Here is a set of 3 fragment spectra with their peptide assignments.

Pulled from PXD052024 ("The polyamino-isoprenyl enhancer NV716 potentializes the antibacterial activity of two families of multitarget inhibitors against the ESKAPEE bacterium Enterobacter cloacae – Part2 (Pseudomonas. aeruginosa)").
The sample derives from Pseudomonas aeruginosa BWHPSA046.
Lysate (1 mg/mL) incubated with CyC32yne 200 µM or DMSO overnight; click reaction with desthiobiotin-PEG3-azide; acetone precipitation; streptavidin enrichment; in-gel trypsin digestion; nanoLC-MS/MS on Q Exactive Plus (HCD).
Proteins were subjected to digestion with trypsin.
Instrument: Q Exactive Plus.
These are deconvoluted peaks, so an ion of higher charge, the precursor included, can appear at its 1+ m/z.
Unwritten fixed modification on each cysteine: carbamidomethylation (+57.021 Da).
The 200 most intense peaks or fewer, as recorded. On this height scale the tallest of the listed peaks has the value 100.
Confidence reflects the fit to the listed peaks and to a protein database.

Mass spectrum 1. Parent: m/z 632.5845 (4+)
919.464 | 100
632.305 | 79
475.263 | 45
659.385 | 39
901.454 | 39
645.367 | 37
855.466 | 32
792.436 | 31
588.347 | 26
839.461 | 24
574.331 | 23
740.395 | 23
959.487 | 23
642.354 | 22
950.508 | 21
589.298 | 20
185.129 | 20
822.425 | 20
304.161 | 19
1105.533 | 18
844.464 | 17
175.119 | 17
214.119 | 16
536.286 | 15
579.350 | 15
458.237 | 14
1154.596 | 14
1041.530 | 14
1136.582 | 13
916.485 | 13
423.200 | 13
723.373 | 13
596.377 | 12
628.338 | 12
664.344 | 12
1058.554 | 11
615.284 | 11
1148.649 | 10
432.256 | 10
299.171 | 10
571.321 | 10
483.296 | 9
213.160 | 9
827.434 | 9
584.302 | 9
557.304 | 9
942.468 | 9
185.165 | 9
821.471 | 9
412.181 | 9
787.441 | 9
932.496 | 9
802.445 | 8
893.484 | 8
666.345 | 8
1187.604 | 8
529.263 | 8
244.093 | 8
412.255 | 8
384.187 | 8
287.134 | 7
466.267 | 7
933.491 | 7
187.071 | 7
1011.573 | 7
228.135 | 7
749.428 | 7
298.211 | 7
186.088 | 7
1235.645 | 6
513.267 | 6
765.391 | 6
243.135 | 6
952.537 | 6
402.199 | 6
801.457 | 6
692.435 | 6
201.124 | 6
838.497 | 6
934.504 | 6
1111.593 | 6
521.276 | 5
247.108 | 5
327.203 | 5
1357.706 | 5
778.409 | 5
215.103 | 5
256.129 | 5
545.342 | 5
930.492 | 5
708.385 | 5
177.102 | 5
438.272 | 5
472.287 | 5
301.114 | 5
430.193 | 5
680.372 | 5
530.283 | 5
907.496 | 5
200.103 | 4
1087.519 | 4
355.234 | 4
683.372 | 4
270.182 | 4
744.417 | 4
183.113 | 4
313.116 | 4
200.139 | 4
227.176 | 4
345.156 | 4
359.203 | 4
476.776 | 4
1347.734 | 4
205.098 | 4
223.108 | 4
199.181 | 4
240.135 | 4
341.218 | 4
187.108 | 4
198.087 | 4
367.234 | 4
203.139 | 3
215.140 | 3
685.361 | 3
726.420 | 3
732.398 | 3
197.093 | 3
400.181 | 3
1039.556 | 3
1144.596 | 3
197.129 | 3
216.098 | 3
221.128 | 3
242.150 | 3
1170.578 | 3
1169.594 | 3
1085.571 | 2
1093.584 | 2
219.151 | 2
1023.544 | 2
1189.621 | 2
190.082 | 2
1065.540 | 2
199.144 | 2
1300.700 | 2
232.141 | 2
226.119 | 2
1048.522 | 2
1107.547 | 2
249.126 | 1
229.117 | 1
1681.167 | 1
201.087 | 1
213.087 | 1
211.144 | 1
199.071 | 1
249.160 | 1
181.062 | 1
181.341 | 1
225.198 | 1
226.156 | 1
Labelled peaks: 175.119 = y1 +R | 423.200 = y3 +TM[Oxidation] | 536.286 = y4 +L | 664.344 = y5 +Q | 765.391 = y6 +T | 919.464 = y8 +PG | 1105.533 = y10 +GE | 214.119 = b2 +VN | 327.203 = b3 +I | 513.267 = b5 +GE | 584.302 = b6 +A | 683.372 = b7 +V | 740.395 = b8 +G | 839.461 = b9 +V | 359.203 = y3-64 | 472.287 = y4-64 | 855.466 = y8-64 | 901.454 = y8-18 | 1041.530 = y10-64 | 1087.519 = y10-18 | 197.093 = b2-17 | 666.345 = b7-17 | 723.373 = b8-17 | 228.135 = internal AVG | 256.129 = internal PGT | 270.182 = internal GVI | 287.134 = internal AQS | 341.218 = internal GVIA | 355.234 = internal VIAA | 384.187 = internal PGTQ
Peptide call: VNIGEAVGVIAAQSIGEPGTQLTM[Oxidation]R
Probability: 99%
Mods: oxidation on M24
Molecular formula: C107H183N31O37S
Error: -0.9 ppm
Source protein: DNA-directed RNA polymerase subunit beta' (rpoC, Q9HWC9)
Precursor neutral mass: 2526.309 Da
Order not fixed by the main ion series: V1-N2, G4-E5, I10-I15, G16-E17, P18-G19, T23-M24

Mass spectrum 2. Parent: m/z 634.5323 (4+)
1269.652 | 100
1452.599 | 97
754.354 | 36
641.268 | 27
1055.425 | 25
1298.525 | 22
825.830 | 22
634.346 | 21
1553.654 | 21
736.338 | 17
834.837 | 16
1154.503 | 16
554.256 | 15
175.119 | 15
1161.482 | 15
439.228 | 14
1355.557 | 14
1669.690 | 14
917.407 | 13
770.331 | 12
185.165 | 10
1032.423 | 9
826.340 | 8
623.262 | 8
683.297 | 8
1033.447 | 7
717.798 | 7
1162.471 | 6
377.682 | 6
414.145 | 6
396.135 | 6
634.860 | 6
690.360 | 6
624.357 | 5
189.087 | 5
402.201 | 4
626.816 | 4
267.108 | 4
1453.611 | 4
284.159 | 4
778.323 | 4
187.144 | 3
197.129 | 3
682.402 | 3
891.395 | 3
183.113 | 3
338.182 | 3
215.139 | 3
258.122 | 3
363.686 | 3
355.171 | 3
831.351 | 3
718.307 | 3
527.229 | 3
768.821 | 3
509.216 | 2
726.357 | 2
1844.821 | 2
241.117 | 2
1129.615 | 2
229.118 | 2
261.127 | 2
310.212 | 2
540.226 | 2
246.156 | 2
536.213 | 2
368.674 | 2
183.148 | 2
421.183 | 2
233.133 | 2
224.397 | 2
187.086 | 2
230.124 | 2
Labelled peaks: 175.119 = y1 +R | 338.182 = y2 +Y | 439.228 = y3 +T | 554.256 = y4 +D | 683.297 = y5 +E | 770.331 = y6 +S | 917.407 = y7 +F | 1032.423 = y8 +D | 1161.482 = y9 +E | 1298.525 = y10 +H | 1355.557 = y11 +G | 1452.599 = y12 +P | 1553.654 = y13 +T | 834.837 = y14^2 +D | 891.395 = y15^2 +L | 267.108 = b2 +EH | 414.145 = b3 +M[Oxidation] | 527.229 = b4 +I | 641.268 = b5 +N | 754.354 = b6 +L | 377.682 = b6^2 | 717.798 = y12-18^2 | 768.821 = y13-17^2 | 825.830 = y14-18^2 | 396.135 = b3-18 | 509.216 = b4-18 | 623.262 = b5-18 | 690.360 = b6-64 | 736.338 = b6-18 | 368.674 = b6-18^2 | 726.357 = a6 | 229.118 = internal LD | 233.133 = internal M[Oxidation]I-28 | 261.127 = internal M[Oxidation]I | 421.183 = internal PGHE | 536.213 = internal PGHED | 1453.611 = y12+i
Peptide call: EHM[Oxidation]INLLDTPGHEDFSEDTYR
Probability: 99%
Mods: oxidation on M3
Molecular formula: C108H159N29O40S
Error: -0.7 ppm
Source protein: Peptide chain release factor 3 (prfC, Q9HXB0)
Precursor neutral mass: 2534.100 Da
Order not fixed by the main ion series: E1-H2

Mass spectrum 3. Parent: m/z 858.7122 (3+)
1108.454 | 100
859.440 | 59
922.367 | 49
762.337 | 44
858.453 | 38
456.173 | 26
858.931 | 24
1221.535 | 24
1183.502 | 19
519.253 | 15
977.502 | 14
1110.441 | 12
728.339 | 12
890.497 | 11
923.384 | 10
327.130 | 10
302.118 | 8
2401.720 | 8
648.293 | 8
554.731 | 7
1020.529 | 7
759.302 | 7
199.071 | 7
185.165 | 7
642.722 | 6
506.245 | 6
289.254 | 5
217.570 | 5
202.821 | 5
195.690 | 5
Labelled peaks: 519.253 = y4 | 648.293 = y5 +E | 762.337 = y6 +N | 922.367 = y7 +C | 1108.454 = y8 +W | 554.731 = y8^2 | 1221.535 = y9 +I | 302.118 = internal PGM[Oxidation] | 327.130 = internal PND | 456.173 = internal PNDE
Peptide call: AVPNDEPGM[Oxidation]SPLEIWCNESQER
Probability: 85%
Mods: oxidation on M9
Molecular formula: C107H164N30O40S2
Error: -0.6 ppm
Source protein: Phosphoribosylformylglycinamidine synthase (purL, Q9HXN2)
Precursor neutral mass: 2573.115 Da
Order not fixed by the main ion series: A1-E13, S19-R22